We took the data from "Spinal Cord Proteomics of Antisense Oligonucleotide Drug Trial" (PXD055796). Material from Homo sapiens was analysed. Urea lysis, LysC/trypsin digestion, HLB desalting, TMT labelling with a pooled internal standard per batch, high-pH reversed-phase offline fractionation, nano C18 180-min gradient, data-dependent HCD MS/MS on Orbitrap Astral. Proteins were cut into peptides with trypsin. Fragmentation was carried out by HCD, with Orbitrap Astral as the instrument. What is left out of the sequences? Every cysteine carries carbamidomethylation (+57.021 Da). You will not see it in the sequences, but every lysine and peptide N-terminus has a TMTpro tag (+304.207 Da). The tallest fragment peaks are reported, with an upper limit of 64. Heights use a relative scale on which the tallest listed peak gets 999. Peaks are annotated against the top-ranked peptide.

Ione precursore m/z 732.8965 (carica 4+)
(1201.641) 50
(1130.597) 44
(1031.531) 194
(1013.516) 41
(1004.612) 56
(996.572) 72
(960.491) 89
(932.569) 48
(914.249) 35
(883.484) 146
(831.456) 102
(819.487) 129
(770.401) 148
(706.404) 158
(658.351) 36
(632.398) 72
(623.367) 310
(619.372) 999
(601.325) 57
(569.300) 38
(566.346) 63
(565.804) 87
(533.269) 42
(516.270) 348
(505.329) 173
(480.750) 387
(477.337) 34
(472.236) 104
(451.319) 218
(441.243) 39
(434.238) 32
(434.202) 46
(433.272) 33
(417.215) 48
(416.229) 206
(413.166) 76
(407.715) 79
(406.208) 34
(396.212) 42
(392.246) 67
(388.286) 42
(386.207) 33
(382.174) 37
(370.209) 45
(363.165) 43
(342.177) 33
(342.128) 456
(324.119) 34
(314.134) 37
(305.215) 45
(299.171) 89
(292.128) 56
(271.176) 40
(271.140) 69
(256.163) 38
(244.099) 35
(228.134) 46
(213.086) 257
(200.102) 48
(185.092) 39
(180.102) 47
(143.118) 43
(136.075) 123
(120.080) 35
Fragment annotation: y1 +K = 451.319, y2 +D = 566.346, y3 +G = 623.367, y4 +M[Oxidation] = 770.401, y5 +L = 883.484, y6 +I = 996.572, b1 +S = 392.246, b2 +I = 505.329, b3 +N = 619.372, b5 +PD = 831.456, b6 +E = 960.491, b7 +A = 1031.531, b8 +V = 1130.597, b9 +A = 1201.641, y4-CH4SO = 706.404, y5-CH4SO = 819.487, y6-CH4SO = 932.569, b7-H2O = 1013.516, a2 = 477.337, internal-PD-CO = 185.092, internal-QA = 200.102, internal-PD = 213.086, internal-IN = 228.134, internal-AAI = 256.163, internal-QAA = 271.140, internal-AYG = 292.128, internal-AVQ = 299.171, internal-PDE-H2O = 324.119, internal-PDE = 342.128, internal-AYGA = 363.165, internal-AAVQ = 370.209, internal-PDEA = 413.166, immonium Y = 136.075, whole tag = 305.215
Top hit: SINPDEAVAYGAAVQAAILM[Oxidation]GDK
Confidence in the match: 99%
Lower-ranked matches: none in contention
Elemental formula: C116[13C]14H212N28[15N]4O41S
Calculated mass: 2927.5560 Da
Share of listed intensity explained: 67%
Cleavages seen: 14 of 22
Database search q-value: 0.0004
Measured neutral mass: 2927.557 Da